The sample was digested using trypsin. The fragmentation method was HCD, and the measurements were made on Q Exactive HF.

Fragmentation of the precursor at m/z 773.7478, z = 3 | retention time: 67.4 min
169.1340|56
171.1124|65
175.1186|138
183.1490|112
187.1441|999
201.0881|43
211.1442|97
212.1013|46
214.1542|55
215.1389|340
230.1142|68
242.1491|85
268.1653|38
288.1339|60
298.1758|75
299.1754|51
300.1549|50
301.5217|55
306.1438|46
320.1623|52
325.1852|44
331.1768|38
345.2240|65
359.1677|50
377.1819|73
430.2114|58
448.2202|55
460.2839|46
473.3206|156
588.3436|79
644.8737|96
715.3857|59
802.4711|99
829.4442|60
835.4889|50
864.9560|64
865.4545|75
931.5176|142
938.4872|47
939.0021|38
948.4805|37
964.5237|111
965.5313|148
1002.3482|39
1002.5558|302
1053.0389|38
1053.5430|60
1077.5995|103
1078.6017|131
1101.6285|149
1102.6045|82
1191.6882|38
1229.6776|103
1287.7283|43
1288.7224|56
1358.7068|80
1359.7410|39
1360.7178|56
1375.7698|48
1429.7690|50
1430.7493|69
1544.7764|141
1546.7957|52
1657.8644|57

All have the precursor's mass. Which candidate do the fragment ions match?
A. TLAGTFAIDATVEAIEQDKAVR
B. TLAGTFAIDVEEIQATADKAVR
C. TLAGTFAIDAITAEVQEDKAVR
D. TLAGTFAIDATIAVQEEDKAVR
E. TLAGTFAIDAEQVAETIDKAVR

Answer: E

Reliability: almost certain, 99%
Fragment assignments:
a2+	187.1441
b2+	215.1389
y9+	1002.5558
y4+	473.3206
y10+	1101.6285
y8+	931.5176
y14+	1544.7764
y1+	175.1186
y11+	1229.6776
y7+	802.4711
int(LAG)	242.1491
y12+	1358.7068
y5+	588.3436
y16++ M+1	865.4545
int(AGTF)	377.1819
int(AGT)	230.1142
y3+	345.2240
int(VA)	171.1124
y16++	864.9560
y15++	829.4442
y20++ M+1	1053.5430
int(GTF-H2O)	288.1339
y13++	715.3857
y15+	1657.8644
int(TFA)	320.1623
y13+	1429.7690
int(AID)	300.1549
y17++	938.4872
int(GTF)	306.1438
int(AGT-H2O)	212.1013
b4-H2O+	325.1852
int(AE)	201.0881
y20++	1053.0389
b3-H2O+	268.1653